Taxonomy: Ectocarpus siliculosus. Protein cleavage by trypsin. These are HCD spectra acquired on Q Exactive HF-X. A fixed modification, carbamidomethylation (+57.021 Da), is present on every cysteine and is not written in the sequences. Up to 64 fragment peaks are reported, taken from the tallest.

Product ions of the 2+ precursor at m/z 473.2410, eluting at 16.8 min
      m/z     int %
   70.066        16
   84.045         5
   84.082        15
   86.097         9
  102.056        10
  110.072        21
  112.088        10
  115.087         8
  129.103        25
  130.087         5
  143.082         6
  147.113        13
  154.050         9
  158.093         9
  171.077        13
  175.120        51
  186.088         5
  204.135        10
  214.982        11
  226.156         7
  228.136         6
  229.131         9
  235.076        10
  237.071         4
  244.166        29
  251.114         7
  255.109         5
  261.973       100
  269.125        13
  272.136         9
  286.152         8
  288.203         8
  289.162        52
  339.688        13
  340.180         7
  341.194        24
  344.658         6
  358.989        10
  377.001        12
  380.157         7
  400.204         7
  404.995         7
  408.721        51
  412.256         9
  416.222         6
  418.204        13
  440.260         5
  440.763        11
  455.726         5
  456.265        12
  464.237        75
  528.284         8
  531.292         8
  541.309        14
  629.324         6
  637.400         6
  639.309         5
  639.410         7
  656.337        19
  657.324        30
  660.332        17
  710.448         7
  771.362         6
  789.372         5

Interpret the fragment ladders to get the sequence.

The precursor's neutral mass is 944.467 Da, given m/z 473.2410 and charge 2+.

y ladder, read from the C-terminal end, beginning with water plus a proton (19.018):
y1 175.120: +156.102 = R
y2 289.162: +114.042 = N
y3 418.204: +129.042 = E
y4 531.292: +113.088 = L/I
y5 660.332: +129.040 = E
Spacing between the final y ion and MH+: 285.14 = a gap, perhaps E + R, or V + W

Beginning at a proton (1.007), read the b ions from the N-terminus:
b2 286.152: +285.145 = a gap, perhaps E + R, or V + W
b4 528.284: +242.132 = a gap, perhaps E + L/I, or K + N
b5 657.324: +129.040 = E
b6 771.362: +114.038 = N
Whole peptide (MH+, less water) minus the last b ion: 156.10 = R

The steps fix [gap 285.145]ELENR, where a mass stands for residues that they leave open. L stands for leucine or isoleucine, which have the same mass.

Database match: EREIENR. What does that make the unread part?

285.145 Da is ER, whose residues add up to 285.144.
Calculated mass 944.468 Da; observed 944.467 Da.

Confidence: 99%
Peak labels:
- y1, 175.120
- y2, 289.162
- y3, 418.204
- y4, 531.292
- y5, 660.332
- y6^2, 408.721
- b2, 286.152
- b4, 528.284
- b5, 657.324
- b6, 771.362
- y1-NH3, 158.093
- y2-NH3, 272.136
- y6-NH3^2, 400.204
- b2-NH3, 269.125
- b5-H2O, 639.309
- a1, 102.056
- a5, 629.324
- precursor-H2O^2, 464.237
- immonium E-H2O, 84.045
- immonium L/I, 86.097
- immonium R-NH3, 112.088